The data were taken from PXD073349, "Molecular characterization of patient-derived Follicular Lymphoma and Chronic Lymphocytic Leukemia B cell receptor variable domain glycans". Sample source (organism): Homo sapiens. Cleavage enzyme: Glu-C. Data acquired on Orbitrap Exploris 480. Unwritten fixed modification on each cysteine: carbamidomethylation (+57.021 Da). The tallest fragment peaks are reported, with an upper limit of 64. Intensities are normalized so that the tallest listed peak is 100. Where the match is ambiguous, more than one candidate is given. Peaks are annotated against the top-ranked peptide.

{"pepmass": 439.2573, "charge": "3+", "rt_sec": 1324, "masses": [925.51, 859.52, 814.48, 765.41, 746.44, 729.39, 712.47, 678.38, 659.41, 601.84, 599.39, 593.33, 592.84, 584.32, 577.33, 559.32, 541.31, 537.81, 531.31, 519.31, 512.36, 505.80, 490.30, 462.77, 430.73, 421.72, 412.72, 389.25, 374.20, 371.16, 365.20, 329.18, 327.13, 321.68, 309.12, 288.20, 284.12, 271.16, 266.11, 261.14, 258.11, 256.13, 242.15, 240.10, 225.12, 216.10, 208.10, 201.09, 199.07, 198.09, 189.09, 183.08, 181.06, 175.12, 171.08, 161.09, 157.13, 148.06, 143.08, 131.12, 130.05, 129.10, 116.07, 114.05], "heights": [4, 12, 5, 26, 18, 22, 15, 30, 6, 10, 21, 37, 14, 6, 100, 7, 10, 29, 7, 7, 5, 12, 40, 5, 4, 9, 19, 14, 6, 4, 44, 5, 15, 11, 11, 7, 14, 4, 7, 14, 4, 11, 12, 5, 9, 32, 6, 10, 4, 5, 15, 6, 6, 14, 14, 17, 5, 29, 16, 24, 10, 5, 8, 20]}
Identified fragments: y1-18 (130.05); y1 (148.06); b2-17 (225.12); b2 (242.15); y2 (261.14); b3 (329.18); b10-18^2+ (519.31); y5 (531.31); y10^2+ (537.81); y11-18^2+ (592.84); y11-17^2+ (593.33); y11^2+ (601.84); y6 (659.41); y7 (746.44); y8 (859.52)
Leading candidate: LQSQLSKKAALE (very high, 99%)
PTMs: none | Elemental formula: C57H102N16O19 | Precursor error: -0.5 ppm | Explained intensity: 24% | Bond coverage: 9 of 11 | Observed mass: 1314.750 Da | Order not fixed by the main ion series: K8-A10